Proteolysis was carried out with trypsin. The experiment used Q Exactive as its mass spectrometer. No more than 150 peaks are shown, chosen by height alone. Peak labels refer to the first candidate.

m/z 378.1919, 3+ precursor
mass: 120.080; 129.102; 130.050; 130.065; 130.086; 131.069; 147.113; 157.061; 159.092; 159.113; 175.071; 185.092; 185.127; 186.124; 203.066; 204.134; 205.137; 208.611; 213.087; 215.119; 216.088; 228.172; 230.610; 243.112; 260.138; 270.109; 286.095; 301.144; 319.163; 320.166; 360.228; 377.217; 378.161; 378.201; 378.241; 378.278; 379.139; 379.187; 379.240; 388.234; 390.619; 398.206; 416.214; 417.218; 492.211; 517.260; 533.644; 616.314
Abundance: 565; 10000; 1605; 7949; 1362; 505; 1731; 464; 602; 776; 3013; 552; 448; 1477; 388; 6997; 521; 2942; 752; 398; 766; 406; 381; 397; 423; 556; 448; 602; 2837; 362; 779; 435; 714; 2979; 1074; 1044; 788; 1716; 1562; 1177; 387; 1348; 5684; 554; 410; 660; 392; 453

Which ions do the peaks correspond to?
| m/z | ion |
|---|---|
| 129.102 | y(1)-H2O |
| 130.086 | y(1)-NH3 |
| 147.113 | y(1) |
| 159.092 | imm. W |
| 175.071 | a(2) |
| 185.092 | int. PD-CO |
| 186.124 | y(2)-H2O |
| 203.066 | b(2) |
| 204.134 | y(2) |
| 205.137 | y(2) 13C |
| 208.611 | y(4)++ |
| 213.087 | int. PD |
| 228.172 | int. VK |
| 270.109 | int. PDG |
| 319.163 | y(3) |
| 320.166 | y(3) 13C |
| 398.206 | y(4)-H2O |
| 416.214 | y(4) |
| 417.218 | y(4) 13C |
| 517.260 | y(5) |
| 616.314 | b(5) |

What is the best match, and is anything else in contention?
1) DSVKWTPDGK - very high, 99%

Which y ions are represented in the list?
y1, y2, y3, y4 and y5.

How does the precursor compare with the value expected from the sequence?
The theoretical m/z is 378.1926, which gives an error of -1.9 ppm.